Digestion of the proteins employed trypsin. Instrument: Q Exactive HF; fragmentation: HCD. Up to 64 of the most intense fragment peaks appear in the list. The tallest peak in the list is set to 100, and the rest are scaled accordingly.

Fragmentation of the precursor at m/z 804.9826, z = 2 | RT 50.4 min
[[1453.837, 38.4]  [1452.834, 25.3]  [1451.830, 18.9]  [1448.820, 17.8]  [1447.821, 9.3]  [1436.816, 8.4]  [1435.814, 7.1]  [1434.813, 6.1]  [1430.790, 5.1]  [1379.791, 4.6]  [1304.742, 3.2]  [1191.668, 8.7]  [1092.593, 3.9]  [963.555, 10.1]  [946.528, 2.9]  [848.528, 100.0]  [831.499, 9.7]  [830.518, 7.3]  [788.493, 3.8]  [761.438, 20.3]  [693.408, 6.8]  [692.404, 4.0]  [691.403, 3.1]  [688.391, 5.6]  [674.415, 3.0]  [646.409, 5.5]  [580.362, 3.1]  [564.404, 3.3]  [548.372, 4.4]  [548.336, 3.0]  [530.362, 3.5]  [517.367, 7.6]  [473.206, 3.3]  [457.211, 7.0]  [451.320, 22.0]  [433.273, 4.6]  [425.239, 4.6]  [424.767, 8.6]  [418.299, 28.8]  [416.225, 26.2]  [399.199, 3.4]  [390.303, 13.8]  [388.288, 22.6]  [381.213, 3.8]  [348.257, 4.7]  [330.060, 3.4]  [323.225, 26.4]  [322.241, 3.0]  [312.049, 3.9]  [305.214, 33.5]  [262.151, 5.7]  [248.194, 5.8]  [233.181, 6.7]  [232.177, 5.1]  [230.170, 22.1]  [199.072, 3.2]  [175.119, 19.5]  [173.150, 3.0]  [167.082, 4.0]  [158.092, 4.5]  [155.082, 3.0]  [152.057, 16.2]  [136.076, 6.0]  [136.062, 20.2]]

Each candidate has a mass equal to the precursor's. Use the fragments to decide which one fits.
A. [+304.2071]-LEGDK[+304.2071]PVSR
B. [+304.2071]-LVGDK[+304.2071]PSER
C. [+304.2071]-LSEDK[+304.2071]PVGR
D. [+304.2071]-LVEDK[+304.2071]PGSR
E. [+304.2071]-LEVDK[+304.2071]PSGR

Answer: D

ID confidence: 99%
Fragment matches: int. PG 155.082 | y1-17 158.092 | y1 175.119 | y2 262.151 | intact tag 305.214 | a1 390.303 | y4-17 399.199 | y4 416.225 | b1 418.299 | y5^2+ 424.767 | b2 517.367 | int. K[+304.2071]P 530.362 | int. DK[+304.2071] 548.336 | b3 646.409 | b7^2+ 674.415 | b4 761.438 | y5-18 830.518 | y5-17 831.499 | y5 848.528 | y6-17 946.528 | y6 963.555 | y7 1092.593 | y8 1191.668